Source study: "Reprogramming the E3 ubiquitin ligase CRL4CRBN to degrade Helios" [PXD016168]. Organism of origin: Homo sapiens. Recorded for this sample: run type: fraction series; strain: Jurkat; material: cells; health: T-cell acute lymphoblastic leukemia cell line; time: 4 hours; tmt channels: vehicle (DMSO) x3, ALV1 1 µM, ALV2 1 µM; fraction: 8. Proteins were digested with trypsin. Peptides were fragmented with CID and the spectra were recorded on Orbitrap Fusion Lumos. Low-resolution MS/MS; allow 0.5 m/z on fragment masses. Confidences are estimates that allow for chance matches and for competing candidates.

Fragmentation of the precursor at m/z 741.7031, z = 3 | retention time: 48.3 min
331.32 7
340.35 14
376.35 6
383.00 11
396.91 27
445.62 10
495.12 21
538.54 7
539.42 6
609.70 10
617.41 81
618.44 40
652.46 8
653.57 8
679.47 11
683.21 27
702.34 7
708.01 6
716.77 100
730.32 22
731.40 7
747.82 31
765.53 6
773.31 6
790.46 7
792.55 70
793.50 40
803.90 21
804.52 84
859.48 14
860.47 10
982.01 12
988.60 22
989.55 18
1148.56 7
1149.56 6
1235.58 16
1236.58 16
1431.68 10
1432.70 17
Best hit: (tmt)-PHSQIPVSC(cam)EELPEESR
P(correct): 0.99
Elemental formula: C91[13C]4H152N25[15N]O33S | Calculated monoisotopic mass: 2222.0840 Da | Protein's organism: Homo sapiens
Ion assignments: 716.77 = y_12^2, 617.41 = y_5, 792.55 = b_5, 793.50 = b_5+i, 747.82 = b_11^2, 683.21 = b_10^2, 396.91 = b_5^2, 730.32 = y_6, 988.60 = b_7 or y_8, 495.12 = y_8^2 or b_7^2, 803.90 = b_12^2, 1235.58 = y_10, 1236.58 = y_10+i, 340.35 = b_4^2, 859.48 = y_7, 679.47 = b_4, 445.62 = b_6^2, 1431.68 = y_12, 538.54 = b_8^2, 1148.56 = y_9, 731.40 = y_6+i, 773.31 = y_13^2, 1149.56 = y_9+i